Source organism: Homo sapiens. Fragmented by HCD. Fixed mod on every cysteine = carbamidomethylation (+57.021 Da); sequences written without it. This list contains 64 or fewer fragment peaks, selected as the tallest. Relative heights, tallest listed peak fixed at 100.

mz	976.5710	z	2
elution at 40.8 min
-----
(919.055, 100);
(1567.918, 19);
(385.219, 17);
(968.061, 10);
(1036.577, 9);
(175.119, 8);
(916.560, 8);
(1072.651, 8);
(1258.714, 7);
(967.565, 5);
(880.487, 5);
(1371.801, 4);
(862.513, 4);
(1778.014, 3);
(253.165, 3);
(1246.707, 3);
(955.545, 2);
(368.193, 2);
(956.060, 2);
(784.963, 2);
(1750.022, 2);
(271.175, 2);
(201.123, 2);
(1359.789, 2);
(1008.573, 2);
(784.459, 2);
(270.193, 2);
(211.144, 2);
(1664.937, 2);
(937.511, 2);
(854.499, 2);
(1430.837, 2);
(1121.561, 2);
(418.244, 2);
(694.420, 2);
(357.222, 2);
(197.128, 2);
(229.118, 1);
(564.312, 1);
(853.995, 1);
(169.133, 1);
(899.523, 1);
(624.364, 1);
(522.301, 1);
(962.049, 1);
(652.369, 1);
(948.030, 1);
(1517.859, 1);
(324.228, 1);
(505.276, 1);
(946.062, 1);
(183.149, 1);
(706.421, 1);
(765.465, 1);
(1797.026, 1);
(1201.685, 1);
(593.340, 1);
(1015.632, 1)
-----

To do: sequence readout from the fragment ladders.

The neutral mass is 1951.127 Da for the 2+ precursor at m/z 976.5710.

y ions in order from the C-terminus, measured from water plus a proton (19.018):
y1 175.119: +156.101 = R
y(n) 522.301: +347.182 = unidentified residues
y(n) 593.340: +71.039 = A
y(n) 706.421: +113.081 = L/I
y(n) 916.560: +210.139 = a gap that may be L/I + P (this step gives no order)
y(n) 1015.632: +99.072 = V
y(n) 1072.651: +57.019 = G
y(n) 1201.685: +129.034 = E
y(n) 1258.714: +57.029 = G
y(n) 1371.801: +113.087 = L/I
y(n) 1567.918: +196.117 = a gap that may be P + V (this step gives no order)
Spacing between the final y ion and MH+: 384.22 = unidentified residues

b series read N-terminus first; origin at a proton (1.007):
b2 229.118: +228.111 = a gap that may be D + L/I, or E + V, or M + P (this step gives no order)
b3 385.219: +156.101 = R
b(n) 694.420: +309.201 = unidentified residues
b(n) 880.487: +186.067 = a gap that may be W, or A + D, or E + G (this step gives no order)
b(n) 937.511: +57.024 = G
b(n) 1036.577: +99.066 = V
b(n) 1246.707: +210.130 = a gap that may be L/I + P (this step gives no order)
b(n) 1359.789: +113.082 = L/I
b(n) 1430.837: +71.048 = A
b(n) 1517.859: +87.022 = S
b(n) 1664.937: +147.078 = F
b(n) 1778.014: +113.077 = L/I
Gap from the last b ion to MH+ - H2O: 156.11 = R

Result: [228.111 Da]R[196.117 Da]LGEGV[210.130 Da]LASFLR, incomplete where a mass is shown. Read L as L or I.

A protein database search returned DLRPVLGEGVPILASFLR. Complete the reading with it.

- DL: calculated 228.111, observed 228.111
- PV: calculated 196.121, observed 196.117
- PI: calculated 210.137, observed 210.130
The whole peptide comes to 1951.125 Da, against 1951.127 measured.

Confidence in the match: confident
Peak assignments: 175.119 y1; 522.301 y4; 593.340 y5; 706.421 y6; 916.560 y8; 1015.632 y9; 1072.651 y10; 1201.685 y11; 1258.714 y12; 1371.801 y13; 1567.918 y15; 784.459 y15(2+); 862.513 y16(2+); 919.055 y17(2+); 229.118 b2; 385.219 b3; 694.420 b6; 880.487 b8; 937.511 b9; 1036.577 b10; 1246.707 b12; 1359.789 b13; 1430.837 b14; 1517.859 b15; 1664.937 b16; 1778.014 b17; 270.193 y2-H2O; 271.175 y2-NH3; 418.244 y3-NH3; 505.276 y4-NH3; 899.523 y8-NH3; 853.995 y16-NH3(2+); 368.193 b3-NH3; 564.312 b5-NH3; 201.123 a2; 357.222 a3; 1750.022 a17; 967.565 parent-H2O(2+); 968.061 parent-NH3(2+); 169.133 int(PV-CO); 183.149 int(PI-CO); 197.128 int(PV); 211.144 int(PI); 324.228 int(PIL); 784.963 y15(2+) iso1; 854.499 y16-NH3(2+) iso1